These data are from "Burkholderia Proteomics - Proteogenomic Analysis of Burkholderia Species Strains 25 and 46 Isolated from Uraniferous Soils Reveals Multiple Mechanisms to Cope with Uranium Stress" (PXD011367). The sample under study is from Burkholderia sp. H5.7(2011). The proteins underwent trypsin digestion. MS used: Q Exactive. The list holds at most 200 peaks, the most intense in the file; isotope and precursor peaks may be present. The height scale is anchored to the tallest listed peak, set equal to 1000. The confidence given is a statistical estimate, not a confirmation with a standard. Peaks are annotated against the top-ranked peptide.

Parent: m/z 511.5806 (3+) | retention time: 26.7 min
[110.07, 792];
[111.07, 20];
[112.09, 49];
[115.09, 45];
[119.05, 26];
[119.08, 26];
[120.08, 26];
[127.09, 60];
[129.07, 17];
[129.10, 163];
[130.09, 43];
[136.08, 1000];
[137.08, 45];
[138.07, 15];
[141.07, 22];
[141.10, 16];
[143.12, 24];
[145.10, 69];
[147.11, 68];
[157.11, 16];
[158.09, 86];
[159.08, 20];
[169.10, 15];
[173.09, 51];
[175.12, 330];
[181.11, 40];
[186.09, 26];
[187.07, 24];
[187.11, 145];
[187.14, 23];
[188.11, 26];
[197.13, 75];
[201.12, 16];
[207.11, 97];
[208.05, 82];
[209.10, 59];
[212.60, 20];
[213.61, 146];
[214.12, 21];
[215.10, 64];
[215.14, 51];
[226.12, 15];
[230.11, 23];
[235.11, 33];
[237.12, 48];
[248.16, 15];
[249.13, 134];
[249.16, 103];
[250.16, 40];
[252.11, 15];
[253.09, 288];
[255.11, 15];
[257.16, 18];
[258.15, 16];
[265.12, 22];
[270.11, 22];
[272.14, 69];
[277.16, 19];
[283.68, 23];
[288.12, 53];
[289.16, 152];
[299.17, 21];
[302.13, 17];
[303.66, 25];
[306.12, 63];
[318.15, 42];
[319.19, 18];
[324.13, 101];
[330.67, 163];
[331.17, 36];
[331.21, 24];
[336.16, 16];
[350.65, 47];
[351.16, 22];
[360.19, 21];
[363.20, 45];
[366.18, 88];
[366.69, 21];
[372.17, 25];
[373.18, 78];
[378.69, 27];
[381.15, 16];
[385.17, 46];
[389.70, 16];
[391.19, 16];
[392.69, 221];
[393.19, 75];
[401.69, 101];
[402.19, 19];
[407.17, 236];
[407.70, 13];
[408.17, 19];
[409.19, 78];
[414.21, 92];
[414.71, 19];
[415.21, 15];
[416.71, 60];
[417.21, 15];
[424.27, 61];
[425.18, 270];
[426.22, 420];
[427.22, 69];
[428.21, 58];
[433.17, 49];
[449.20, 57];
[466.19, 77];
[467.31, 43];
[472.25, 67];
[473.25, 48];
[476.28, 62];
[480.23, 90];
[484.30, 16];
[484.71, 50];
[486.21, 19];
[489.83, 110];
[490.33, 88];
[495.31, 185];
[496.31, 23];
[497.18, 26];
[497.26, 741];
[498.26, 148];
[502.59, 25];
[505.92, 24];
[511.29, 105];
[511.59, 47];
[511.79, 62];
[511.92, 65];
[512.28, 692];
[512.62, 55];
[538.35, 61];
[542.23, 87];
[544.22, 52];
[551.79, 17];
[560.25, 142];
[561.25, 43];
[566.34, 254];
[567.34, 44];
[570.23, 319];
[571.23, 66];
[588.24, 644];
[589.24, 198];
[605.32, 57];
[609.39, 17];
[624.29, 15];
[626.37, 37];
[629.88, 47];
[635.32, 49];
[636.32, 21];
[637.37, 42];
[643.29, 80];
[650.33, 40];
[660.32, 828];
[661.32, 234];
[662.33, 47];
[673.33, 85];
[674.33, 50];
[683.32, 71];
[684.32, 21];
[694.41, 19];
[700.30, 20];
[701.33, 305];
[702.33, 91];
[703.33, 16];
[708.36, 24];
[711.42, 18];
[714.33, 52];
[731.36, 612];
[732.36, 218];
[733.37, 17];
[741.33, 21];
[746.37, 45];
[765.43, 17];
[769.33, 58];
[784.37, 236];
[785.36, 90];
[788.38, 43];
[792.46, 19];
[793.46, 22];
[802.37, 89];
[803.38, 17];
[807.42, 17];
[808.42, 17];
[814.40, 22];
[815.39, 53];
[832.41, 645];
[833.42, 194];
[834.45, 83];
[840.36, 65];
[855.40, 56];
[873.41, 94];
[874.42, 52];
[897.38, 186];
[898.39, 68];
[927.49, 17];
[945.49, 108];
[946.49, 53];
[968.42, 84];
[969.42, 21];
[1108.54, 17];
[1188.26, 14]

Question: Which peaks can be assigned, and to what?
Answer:
175.12: y1
289.16: y2
426.22: y3
213.61: y3^2
497.26: y4
249.13: y4^2
660.32: y5
330.67: y5^2
731.36: y6
366.18: y6^2
832.41: y7
416.71: y7^2
945.49: y8
253.09: b2
324.13: b3
425.18: b4
588.24: b5
701.33: b6
802.37: b7
401.69: b7^2
873.41: b8
157.11: y1-H2O
158.09: y1-NH3
272.14: y2-NH3
409.19: y3-NH3
480.23: y4-NH3
714.33: y6-NH3
814.40: y7-H2O
407.70: y7-H2O^2
927.49: y8-H2O
306.12: b3-H2O
407.17: b4-H2O
570.23: b5-H2O
683.32: b6-H2O
784.37: b7-H2O
392.69: b7-H2O^2
855.40: b8-H2O
428.21: b8-H2O^2
560.25: a5
673.33: a6
145.10: internal AT-CO
159.08: internal DA-CO
173.09: internal AT
181.11: internal AH-CO
187.07: internal DA
187.14: internal LT-CO
197.13: internal LT-H2O
207.11: internal AY-CO
209.10: internal AH
215.14: internal LT
235.11: internal AY
237.12: internal TY-CO
249.16: internal YL-CO
252.11: internal HN
265.12: internal TY
270.11: internal DAT-H2O
277.16: internal YL
288.12: internal DAT
318.15: internal ATY-H2O
336.16: internal ATY
372.17: internal YAH
486.21: internal YAHN
110.07: imm(H)
112.09: imm(R-NH3)
136.08: imm(Y)
111.07: imm(H)+i
137.08: imm(Y)+i
214.12: y3^2+i
331.17: y5^2+i
366.69: y6^2+i
393.19: b7-H2O^2+i
402.19: b7^2+i
408.17: b4-H2O+i
417.21: y7^2+i
427.22: y3+i
498.26: y4+i
561.25: a5+i
571.23: b5-H2O+i
589.24: b5+i
661.32: y5+i
674.33: a6+i
684.32: b6-H2O+i
702.33: b6+i
732.36: y6+i
733.37: y6+2i
803.38: b7+i
833.42: y7+i
874.42: b8+i
946.49: y8+i

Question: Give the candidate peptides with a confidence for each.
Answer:
  HDATYLTAYAHNR - 0.99

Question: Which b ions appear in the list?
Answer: b2, b3, b4, b5, b6, b7 and b8.

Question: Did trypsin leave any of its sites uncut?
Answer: Zero.

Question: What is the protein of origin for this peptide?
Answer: LysM peptidoglycan-binding domain-containing protein (C5615_24665, A0A2S8IJT7, Burkholderia cepacia), residues 239 to 251; it is shared, with other genes numbering 17.

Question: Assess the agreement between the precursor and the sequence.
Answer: The calculated m/z equals 511.5795; accordingly, the error equals +2.1 ppm.